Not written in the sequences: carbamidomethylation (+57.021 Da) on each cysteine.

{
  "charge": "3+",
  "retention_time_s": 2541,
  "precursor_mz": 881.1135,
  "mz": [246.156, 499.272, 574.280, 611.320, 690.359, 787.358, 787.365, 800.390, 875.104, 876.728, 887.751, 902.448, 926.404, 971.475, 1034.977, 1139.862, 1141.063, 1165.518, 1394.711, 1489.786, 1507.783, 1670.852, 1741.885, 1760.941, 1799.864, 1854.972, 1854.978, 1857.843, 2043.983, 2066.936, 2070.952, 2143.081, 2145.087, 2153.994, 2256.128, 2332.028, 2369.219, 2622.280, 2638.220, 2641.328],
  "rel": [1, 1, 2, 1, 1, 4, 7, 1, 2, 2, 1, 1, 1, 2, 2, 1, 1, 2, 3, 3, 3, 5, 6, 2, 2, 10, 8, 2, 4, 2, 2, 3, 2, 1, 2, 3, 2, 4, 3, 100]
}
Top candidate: LTFHVSDIIGHSSLYALPDAEEAR
Posterior probability: 90%
Monoisotopic mass: 2640.3184 Da
Mass error: +0.1 ppm
Share of listed intensity explained: 71%
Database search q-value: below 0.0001
Protein: Methyltransferase (CCNA_01056, A0A0H3C6D5)
Protein positions: 292-315
Species: Caulobacter vibrioides
Peak annotations:
y2	246.156
y7	787.358
y9	971.475
y19	2043.983
y20	2143.081
b4	499.272
b7	800.390
b13	1394.711
b14	1507.783
b15	1670.852
b16	1741.885
b17	1854.972
b14-H2O	1489.786
parent-H2O(3+)	875.104
parent	2641.328

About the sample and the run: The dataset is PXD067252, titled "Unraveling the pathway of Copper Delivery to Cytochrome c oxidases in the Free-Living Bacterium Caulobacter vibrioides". This sample is of Caulobacter vibrioides NA1000 origin. Experimental condition: strain: NA1000; material: whole cells. Cleavage enzyme: trypsin. MS/MS acquired on timsTOF Pro.